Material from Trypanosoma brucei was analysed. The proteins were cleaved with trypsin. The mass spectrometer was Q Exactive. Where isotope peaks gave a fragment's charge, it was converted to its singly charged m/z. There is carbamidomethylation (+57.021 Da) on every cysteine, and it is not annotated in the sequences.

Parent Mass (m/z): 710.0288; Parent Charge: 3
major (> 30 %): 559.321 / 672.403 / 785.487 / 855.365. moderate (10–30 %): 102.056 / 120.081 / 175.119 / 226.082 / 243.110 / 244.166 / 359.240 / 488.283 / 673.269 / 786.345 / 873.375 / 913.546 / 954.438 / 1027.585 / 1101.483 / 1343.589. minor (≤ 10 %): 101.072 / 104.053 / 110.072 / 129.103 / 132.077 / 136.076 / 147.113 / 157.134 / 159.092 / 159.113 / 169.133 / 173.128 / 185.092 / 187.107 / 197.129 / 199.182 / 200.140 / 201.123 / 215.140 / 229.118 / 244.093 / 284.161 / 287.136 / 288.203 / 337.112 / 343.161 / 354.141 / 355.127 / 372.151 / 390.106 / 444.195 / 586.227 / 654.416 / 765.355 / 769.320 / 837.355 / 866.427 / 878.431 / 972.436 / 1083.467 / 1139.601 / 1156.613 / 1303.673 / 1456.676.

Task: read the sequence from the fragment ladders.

A neutral mass of 2127.065 Da follows from the precursor at m/z 710.0288 with charge 3+.

The y series is read from the C-terminus and starts from water plus a proton (19.018):
y1 175.119: +156.101 = R
y2 288.203: +113.084 = L/I
y3 359.240: +71.037 = A
y4 488.283: +129.043 = E
y5 559.321: +71.038 = A
y6 672.403: +113.082 = L/I
y7 785.487: +113.084 = L/I
y8 913.546: +128.059 = Q
y9 1027.585: +114.039 = N
Gap between the last y ion and the whole peptide (MH+): 1100.49 = a gap (residues unknown)

For the b series, read from the N-terminus and start from a proton (1.007):
b2 185.092: +184.085 = a gap that fits P + S (order open)
b3 284.161: +99.069 = V
b4 444.195: +160.034 = C(+57.02)
b? 786.345: +342.150 = a gap (residues unknown)
b? 873.375: +87.030 = S
b? 972.436: +99.061 = V
b? 1101.483: +129.047 = E
b? 1343.589: +242.106 = a gap that fits N + Q (order open)
b? 1456.676: +113.087 = L/I

Combined: [gap 184.085]VC[gap 342.150]SVENQLLAEALR. These steps give only the mass of each gap. L stands for leucine or isoleucine, which have the same mass.

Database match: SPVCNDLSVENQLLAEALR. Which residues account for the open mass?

184.085 = SP (calculated 184.085)
342.150 = NDL (calculated 342.154)
The whole peptide comes to 2127.063 Da, against 2127.065 measured.

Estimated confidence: secure, 99%
Marked peaks:
175.119 y1
288.203 y2
359.240 y3
488.283 y4
559.321 y5
672.403 y6
785.487 y7
913.546 y8
1027.585 y9
185.092 b2
284.161 b3
444.195 b4
786.345 b7
873.375 b8
972.436 b9
1101.483 b10
1343.589 b12
1456.676 b13
1139.601 y10-NH3
769.320 b7-NH3
855.365 b8-H2O
954.438 b9-H2O
1083.467 b10-H2O
159.113 int(SV-CO)
169.133 int(PV-CO)
173.128 int(LS-CO)
187.107 int(SV)
197.129 int(PV)
201.123 int(LS)
226.082 int(EN-H2O)
229.118 int(DL)
243.110 int(NQ)
244.093 int(EN)
343.161 int(NDL)
354.141 int(ENQ-H2O)
372.151 int(ENQ)
390.106 int(CND)
586.227 int(PVCND)
101.072 imm. Q
102.056 imm. E